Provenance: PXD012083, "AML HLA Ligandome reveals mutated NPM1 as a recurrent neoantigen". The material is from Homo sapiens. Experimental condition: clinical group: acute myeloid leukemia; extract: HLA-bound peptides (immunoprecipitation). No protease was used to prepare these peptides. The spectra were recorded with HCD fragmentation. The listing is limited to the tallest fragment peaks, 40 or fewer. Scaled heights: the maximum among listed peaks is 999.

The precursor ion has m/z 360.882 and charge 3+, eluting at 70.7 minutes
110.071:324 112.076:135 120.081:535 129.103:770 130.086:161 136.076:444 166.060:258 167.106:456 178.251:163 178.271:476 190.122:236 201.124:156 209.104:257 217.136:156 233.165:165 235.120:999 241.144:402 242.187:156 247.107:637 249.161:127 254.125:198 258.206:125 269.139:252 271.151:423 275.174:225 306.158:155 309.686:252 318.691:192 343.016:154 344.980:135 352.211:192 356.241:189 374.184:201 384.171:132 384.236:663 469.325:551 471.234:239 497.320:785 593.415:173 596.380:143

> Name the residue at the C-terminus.
Phenylalanine, symbol F.

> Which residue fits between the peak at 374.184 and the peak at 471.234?
A difference of 97.050 is observed; it matches proline (P), residue mass 97.053.

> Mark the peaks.
  497.320 b4
  384.236 b3
  469.325 a4
  120.081 imm. F
  271.151 b2
  110.071 imm. H
  471.234 y4
  374.184 y3
  254.125 b2-NH3
  356.241 a3
  306.158 internal-PHA
  249.161 b4++

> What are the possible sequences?
NRLLLPHAF (confidence 98%)

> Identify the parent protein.
Proline-rich protein PRCC (PRCC, Q92733), residues 196 to 204.